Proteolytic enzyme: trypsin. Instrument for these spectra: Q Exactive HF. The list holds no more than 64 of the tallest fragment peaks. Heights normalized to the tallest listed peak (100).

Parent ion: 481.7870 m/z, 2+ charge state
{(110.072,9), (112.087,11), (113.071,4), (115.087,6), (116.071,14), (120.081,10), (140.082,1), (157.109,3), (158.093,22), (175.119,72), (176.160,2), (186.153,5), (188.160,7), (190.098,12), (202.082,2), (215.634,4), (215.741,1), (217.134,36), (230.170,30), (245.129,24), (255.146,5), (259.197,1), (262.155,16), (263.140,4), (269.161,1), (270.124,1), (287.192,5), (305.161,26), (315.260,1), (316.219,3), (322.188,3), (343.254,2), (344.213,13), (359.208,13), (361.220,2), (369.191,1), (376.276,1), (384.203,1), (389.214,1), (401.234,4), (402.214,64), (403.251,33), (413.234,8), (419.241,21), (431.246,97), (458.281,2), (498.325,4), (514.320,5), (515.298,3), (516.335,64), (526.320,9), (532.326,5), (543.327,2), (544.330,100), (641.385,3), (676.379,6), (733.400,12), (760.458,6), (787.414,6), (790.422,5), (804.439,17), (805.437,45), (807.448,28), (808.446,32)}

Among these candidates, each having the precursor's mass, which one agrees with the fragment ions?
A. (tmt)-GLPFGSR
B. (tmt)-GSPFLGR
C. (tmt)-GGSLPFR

The answer is (tmt)-GGSLPFR, option C. Matches among the b and y ions: 4 for A, 3 for B and 10 for C.

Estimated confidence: 99%
Fragment matches: 112.087 imm. R-NH3 | 120.081 imm. F | 157.109 y1-H2O | 158.093 y1-NH3 | 175.119 y1 | 217.134 int PF-CO | 230.170 intact tag | 245.129 int PF | 259.197 a1 | 287.192 b1 | 305.161 y2-NH3 | 316.219 a2 | 322.188 y2 | 344.213 b2 | 402.214 y3-NH3 | 403.251 a3 | 413.234 b3-H2O | 419.241 y3 | 431.246 b3 | 515.298 y4-NH3 | 516.335 a4 | 526.320 b4-H2O | 532.326 y4 | 544.330 b4 | 641.385 b5 | 676.379 y6